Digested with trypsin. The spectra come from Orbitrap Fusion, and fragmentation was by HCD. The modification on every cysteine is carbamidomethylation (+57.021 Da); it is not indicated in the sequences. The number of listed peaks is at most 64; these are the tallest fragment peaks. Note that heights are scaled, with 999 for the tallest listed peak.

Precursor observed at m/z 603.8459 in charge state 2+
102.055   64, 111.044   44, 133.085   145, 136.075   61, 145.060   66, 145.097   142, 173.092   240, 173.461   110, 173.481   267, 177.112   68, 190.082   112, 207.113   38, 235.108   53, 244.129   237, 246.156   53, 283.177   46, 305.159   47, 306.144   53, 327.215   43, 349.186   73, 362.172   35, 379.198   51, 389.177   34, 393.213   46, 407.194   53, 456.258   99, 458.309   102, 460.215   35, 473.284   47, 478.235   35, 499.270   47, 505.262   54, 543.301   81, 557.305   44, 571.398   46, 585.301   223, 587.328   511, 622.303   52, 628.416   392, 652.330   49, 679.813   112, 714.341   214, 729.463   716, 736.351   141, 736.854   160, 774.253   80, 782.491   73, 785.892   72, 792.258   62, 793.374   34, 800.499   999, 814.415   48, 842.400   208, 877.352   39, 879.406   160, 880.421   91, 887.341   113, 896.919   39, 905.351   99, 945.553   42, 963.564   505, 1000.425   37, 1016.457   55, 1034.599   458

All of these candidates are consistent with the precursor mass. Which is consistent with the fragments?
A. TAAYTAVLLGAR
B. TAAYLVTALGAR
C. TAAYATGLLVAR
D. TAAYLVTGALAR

C fits best. How many b and y ions does each candidate match? 8 for A, 7 for B, 12 for C and 7 for D.

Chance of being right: 99%
Ions assigned: y2 = 246.156 | y4 = 458.309 | y5 = 571.398 | y6 = 628.416 | y7 = 729.463 | y8 = 800.499 | y9 = 963.564 | y10 = 1034.599 | b2 = 173.092 | b3 = 244.129 | b4 = 407.194 | b5 = 478.235 | y3-H2O = 327.215 | y8-H2O = 782.491 | y9-H2O = 945.553 | y9-H2O++ = 473.284 | b4-H2O = 389.177 | b5-H2O = 460.215 | a2 = 145.097 | a4 = 379.198 | internal AY-CO = 207.113 | internal AY = 235.108 | internal AAY = 306.144 | imm. Y = 136.075